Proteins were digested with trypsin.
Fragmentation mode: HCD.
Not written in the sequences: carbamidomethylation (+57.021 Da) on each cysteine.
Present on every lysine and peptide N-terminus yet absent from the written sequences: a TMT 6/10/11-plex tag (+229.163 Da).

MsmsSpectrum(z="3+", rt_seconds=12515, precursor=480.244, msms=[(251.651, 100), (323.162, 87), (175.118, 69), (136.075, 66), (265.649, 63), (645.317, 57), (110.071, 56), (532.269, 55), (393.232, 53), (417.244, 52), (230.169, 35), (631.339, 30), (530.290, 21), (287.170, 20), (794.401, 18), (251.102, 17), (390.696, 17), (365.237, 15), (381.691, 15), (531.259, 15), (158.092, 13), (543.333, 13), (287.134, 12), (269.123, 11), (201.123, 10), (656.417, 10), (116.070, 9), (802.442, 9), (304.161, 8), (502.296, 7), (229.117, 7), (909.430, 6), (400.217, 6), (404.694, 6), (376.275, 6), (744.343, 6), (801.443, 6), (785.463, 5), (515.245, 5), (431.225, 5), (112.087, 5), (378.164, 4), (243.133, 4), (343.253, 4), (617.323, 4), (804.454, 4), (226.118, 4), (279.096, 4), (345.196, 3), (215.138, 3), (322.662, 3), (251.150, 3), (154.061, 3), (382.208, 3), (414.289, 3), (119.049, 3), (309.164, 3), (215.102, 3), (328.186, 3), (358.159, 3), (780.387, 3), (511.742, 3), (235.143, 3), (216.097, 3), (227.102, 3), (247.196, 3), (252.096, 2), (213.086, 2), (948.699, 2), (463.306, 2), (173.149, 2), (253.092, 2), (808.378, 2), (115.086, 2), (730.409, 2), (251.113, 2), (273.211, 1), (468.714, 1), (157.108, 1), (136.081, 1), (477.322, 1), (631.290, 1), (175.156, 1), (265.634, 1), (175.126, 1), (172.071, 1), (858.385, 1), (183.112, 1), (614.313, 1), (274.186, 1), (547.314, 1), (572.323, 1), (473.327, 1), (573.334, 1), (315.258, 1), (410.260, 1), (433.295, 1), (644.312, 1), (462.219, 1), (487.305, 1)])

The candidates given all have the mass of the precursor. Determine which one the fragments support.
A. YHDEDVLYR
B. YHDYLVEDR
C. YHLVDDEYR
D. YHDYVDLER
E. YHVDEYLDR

D: YHDYVDLER. Ion types: b and y; matched: 8 for A, 11 for B, 5 for C, 15 for D and 5 for E.

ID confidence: 99%
Fragment ions: [(110.071, "immonium H"), (112.087, "immonium R-NH3"), (136.075, "immonium Y"), (157.108, "y1-H2O+"), (158.092, "y1-NH3+"), (175.118, "y1+"), (201.123, "int. DL-CO"), (215.102, "int. VD"), (215.138, "int. LE-CO"), (229.117, "int. DL"), (230.169, "tag ion"), (243.133, "int. LE"), (251.102, "int. DY-CO"), (253.092, "int. HD"), (265.649, "b2++"), (279.096, "int. DY"), (287.134, "y2-NH3+"), (304.161, "y2+"), (323.162, "b3++"), (328.186, "int. VDL"), (358.159, "int. DLE"), (365.237, "a1+"), (378.164, "int. DYV"), (393.232, "b1+"), (400.217, "y3-NH3+"), (404.694, "b4++"), (417.244, "y3+"), (502.296, "a2+"), (511.742, "b6++"), (515.245, "y4-NH3+"), (530.290, "b2+"), (532.269, "y4+"), (614.313, "y5-NH3+"), (617.323, "a3+"), (631.339, "y5+"), (645.317, "b3+"), (780.387, "a4+"), (794.401, "y6+"), (808.378, "b4+"), (909.430, "y7+")]